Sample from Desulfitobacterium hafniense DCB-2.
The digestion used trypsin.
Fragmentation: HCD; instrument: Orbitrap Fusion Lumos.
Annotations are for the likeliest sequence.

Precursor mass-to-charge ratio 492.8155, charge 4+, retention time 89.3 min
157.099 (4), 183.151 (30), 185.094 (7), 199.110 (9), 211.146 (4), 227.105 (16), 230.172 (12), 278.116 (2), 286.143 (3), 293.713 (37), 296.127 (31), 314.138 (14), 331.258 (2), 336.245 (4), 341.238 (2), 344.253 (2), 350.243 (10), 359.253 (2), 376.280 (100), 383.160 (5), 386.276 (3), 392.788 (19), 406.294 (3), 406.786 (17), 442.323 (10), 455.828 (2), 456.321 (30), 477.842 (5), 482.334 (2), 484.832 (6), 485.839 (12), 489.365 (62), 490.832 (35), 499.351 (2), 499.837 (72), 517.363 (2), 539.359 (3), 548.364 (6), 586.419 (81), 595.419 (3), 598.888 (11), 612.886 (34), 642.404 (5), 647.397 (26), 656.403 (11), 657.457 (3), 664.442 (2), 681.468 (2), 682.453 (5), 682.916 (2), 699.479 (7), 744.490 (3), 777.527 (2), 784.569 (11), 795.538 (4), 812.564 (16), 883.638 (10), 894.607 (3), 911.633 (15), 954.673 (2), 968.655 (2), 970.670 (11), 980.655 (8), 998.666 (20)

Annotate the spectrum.
157.099 → internal SP-CO
183.151 → internal PI-CO
185.094 → internal SP
199.110 → internal PE-CO
211.146 → internal PI
227.105 → internal PE
230.172 → intact tag
293.713 → y(3)(2+)
296.127 → internal SPE-H2O
314.138 → internal SPE
341.238 → b(4)-H2O(2+)
350.243 → b(4)(2+)
359.253 → y(1)-NH3
376.280 → y(1)
386.276 → b(1)
406.786 → b(5)(2+)
456.321 → b(6)(2+)
482.334 → b(2)-NH3
489.365 → y(2)
490.832 → b(7)-H2O(2+)
499.837 → b(7)(2+)
539.359 → b(8)-H2O(2+)
548.364 → b(8)(2+)
586.419 → y(3)
595.419 → b(3)-NH3
612.886 → b(9)(2+)
647.397 → b(10)-H2O(2+)
656.403 → b(10)(2+)
657.457 → y(4)
681.468 → b(4)-H2O
682.453 → b(4)-NH3
682.916 → b(11)-H2O(2+)
699.479 → b(4)
744.490 → y(5)
784.569 → a(5)
795.538 → b(5)-NH3
812.564 → b(5)
883.638 → a(6)
894.607 → b(6)-NH3
911.633 → b(6)
970.670 → a(7)
980.655 → b(7)-H2O
998.666 → b(7)

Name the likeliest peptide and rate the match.
#1 [TMT6plex]-RIISIVSPESAPIK[TMT6plex] (secure, 99%)

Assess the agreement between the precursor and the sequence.
The calculated value is m/z 492.8119, and the resulting error is +7.3 ppm.

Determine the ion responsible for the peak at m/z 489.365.
At m/z 489.365: y(2), corresponding to the last 2 residues (IK), charge 1+.

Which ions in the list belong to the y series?
y1, y2, y3, y4 and y5.

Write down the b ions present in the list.
b1, b4, b5, b6, b7, b8, b9 and b10.